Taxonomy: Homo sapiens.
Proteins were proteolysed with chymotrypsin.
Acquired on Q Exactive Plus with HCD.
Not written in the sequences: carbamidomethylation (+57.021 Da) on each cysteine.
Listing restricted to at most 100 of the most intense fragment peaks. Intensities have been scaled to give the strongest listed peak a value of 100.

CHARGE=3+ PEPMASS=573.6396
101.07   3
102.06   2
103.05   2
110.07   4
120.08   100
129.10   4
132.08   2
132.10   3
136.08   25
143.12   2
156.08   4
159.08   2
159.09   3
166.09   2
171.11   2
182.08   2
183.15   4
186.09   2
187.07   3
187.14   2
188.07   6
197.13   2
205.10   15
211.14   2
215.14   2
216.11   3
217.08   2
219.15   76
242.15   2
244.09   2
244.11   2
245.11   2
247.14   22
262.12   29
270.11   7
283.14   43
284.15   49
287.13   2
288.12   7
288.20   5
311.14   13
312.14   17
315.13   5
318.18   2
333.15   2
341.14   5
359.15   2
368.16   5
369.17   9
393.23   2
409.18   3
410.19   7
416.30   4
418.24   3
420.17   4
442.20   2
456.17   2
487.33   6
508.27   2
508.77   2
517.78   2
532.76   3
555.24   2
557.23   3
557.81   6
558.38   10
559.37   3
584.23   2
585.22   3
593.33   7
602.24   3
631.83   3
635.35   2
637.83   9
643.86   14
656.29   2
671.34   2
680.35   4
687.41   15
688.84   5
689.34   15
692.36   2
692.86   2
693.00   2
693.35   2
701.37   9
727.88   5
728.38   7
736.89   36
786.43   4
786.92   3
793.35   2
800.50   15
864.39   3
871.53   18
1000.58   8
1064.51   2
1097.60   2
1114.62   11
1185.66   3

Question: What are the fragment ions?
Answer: 132.10 = y1 +L, 288.20 = y2 +R, 416.30 = y3 +K, 487.33 = y4 +A, 687.41 = y6 +EA, 800.50 = y7 +L, 871.53 = y8 +A, 1000.58 = y9 +E, 1114.62 = y10 +N, 557.81 = y10++, 1185.66 = y11 +A, 593.33 = y11++, 643.86 = y12++ +T, 701.37 = y13++ +D, 736.89 = y14++ +A, 247.14 = b2 +FV, 318.18 = b3 +A, 1097.60 = y10-NH3, 635.35 = y12-NH3++, 692.36 = y13-H2O++, 692.86 = y13-NH3++, 727.88 = y14-H2O++, 728.38 = y14-NH3++, 219.15 = a2, 143.12 = int VA-CO, 159.08 = int AD-CO, 171.11 = int VA, 186.09 = int AN, 187.07 = int AD, 217.08 = int DT, 244.09 = int NE, 270.11 = int ADT-H2O, 287.13 = int TAN, 288.12 = int ADT, 315.13 = int ANE, 359.15 = int ADTA, 102.06 = imm. E, 120.08 = imm. F

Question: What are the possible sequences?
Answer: FVADTANEALEAAKRL
Confidence in the match: confident, 99%
Alternative assignments: none in contention